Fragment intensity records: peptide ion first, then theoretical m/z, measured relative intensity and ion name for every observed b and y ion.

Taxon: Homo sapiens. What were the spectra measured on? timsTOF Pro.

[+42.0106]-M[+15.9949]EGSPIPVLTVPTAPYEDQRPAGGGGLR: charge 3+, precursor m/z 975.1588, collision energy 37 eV
319.0958 24 b(2)
420.7436 49 y(9)^2
463.1493 59 b(4)
560.2021 71 b(5)
673.2861 73 b(6)
772.3842 49 y(15)^2
869.4073 33 b(8)
871.4344 86 y(17)^2
968.5385 27 y(10)
971.4925 100 y(19)^2
1028.0345 30 y(20)^2
1126.0951 49 y(22)^2
1231.1636 81 y(24)^2
1303.1903 6 y(26)^2
1367.7115 50 y(27)^2

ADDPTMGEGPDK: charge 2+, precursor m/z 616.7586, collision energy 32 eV
302.0983 100 b(3)
359.1925 74 y(3)
416.2140 69 y(4)
500.1987 69 b(5)
545.2566 72 y(5)
602.2780 61 y(6)
631.2392 74 b(6)
733.3185 77 y(7)
817.3033 85 b(8)
834.3662 56 y(8)
931.4189 69 y(9)
1046.4459 60 y(10)

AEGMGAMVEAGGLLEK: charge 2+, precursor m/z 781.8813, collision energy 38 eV
258.1085 52 b(3)
389.1489 46 b(4)
389.2395 58 y(3)
446.1704 44 b(5)
517.2075 49 b(6)
559.3450 37 y(5)
616.3665 72 y(6)
648.2480 18 b(7)
687.4036 29 y(7)
747.3164 45 b(8)
816.4462 56 y(8)
876.3590 39 b(9)
915.5146 38 y(9)
947.3961 33 b(10)
1046.5551 100 y(10)
1117.5922 37 y(11)
1174.6136 32 y(12)
1305.6542 46 y(13)
1362.6755 4 y(14)

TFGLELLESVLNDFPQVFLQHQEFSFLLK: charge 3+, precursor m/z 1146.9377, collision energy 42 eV
548.2715 100 b(5)
607.3813 55 y(5)
661.3555 76 b(6)
774.4396 44 b(7)
903.4822 46 b(8)
931.0040 84 y(15)^2
1004.5382 39 y(16)^2
1202.6667 43 b(11)
1389.7288 50 y(23)^2

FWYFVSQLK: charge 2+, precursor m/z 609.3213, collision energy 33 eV
260.1969 37 y(2)
334.1550 33 b(2)
475.2875 45 y(4)
497.2183 6 b(3)
574.3559 100 y(5)
721.4243 80 y(6)
884.4876 33 y(7)

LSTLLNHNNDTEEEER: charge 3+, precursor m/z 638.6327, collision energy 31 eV
302.1711 100 b(3)
691.2893 40 y(5)
693.7795 58 y(11)^2
750.3215 41 y(12)^2
792.3370 68 y(6)
806.8635 64 y(13)^2
857.3874 40 y(14)^2
893.4839 54 b(8)
900.9034 54 y(15)^2
1021.4069 55 y(8)
1135.4498 18 y(9)
1386.5516 54 y(11)

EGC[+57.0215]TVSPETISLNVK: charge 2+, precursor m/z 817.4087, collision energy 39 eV
360.2242 18 y(3)
448.1497 100 b(4)
473.3082 6 y(4)
547.2181 56 b(5)
560.3402 45 y(5)
634.2501 41 b(6)
673.4243 59 y(6)
731.3029 25 b(7)
774.4720 43 y(7)
860.3455 65 b(8)
903.5146 29 y(8)
1000.5673 7 y(9)
1074.4772 40 b(10)
1087.5994 72 y(10)
1186.6677 45 y(11)
1287.7155 49 y(12)

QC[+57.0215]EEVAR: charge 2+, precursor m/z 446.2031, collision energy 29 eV
246.1561 61 y(2)
345.2245 43 y(3)
474.2671 100 y(4)
603.3097 57 y(5)
717.2872 75 b(6)
763.3403 73 y(6)

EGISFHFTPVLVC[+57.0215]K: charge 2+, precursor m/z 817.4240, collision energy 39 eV
300.1554 28 b(3)
307.1435 53 y(2)
387.1874 46 b(4)
406.2119 63 y(3)
519.2960 30 y(4)
534.2559 60 b(5)
671.3148 100 b(6)
715.4171 53 y(6)
816.4648 72 y(7)
818.3832 35 b(7)
919.4308 48 b(8)
963.5332 38 y(8)
1100.5922 42 y(9)
1115.5520 57 b(10)
1228.6361 20 b(11)
1327.7045 43 b(12)

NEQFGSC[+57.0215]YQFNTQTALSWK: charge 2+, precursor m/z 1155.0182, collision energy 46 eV
420.2242 60 y(3)
519.2198 84 b(4)
533.3082 42 y(4)
705.3930 52 y(6)
934.4993 27 y(8)
1195.6106 44 y(10)
1261.4943 100 b(10)